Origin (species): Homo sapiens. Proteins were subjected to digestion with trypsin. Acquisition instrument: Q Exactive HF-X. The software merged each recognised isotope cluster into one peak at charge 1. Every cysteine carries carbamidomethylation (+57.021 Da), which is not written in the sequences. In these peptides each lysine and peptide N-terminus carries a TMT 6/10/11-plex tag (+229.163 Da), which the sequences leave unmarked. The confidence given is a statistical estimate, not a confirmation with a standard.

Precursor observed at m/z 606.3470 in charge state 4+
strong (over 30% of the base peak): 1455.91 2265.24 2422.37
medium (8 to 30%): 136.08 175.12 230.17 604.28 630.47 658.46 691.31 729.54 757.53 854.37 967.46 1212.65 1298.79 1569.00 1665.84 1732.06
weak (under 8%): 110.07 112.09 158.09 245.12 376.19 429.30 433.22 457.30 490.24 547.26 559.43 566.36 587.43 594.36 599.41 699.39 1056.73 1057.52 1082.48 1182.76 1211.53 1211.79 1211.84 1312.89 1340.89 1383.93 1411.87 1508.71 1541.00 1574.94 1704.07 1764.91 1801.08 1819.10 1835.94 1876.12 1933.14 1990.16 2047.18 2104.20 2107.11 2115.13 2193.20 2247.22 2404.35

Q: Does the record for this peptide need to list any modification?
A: No reportable modification.

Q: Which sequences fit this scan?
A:
  KAVPKEDIYSGGGGGGSR: confident

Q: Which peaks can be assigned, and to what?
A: b7 (1455.91) | p (2422.37) | b3 (757.53) | y15 (1665.84) | a3 (729.54) | b2 (658.46) | y9 (691.31) | b8 (1569.00) | y11 (967.46) | y8 (604.28) | whole tag (230.17) | b9 (1732.06) | y10 (854.37) | a2 (630.47) | y1 (175.12) | immonium Y (136.08) | b1 (587.43) | a9 (1704.07) | int PKED (699.39) | a1 (559.43) | y7 (547.26) | b10 (1819.10) | b6 (1340.89) | y1-NH3 (158.09) | y6 (490.24) | b13 (1990.16) | b10-H2O (1801.08) | b14 (2047.18) | y12 (1082.48) | b11 (1876.12) | y5 (433.22) | b12 (1933.14) | a8 (1541.00) | b15 (2104.20) | y17 (1835.94) | immonium R-NH3 (112.09) | y4 (376.19) | y13 (1211.53) | y2-NH3 (245.12) | y16 (1764.91) | b5 (1211.84) | a6 (1312.89)

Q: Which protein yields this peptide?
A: Heterogeneous nuclear ribonucleoprotein A0 (HNRNPA0, Q13151), residues 172 to 189.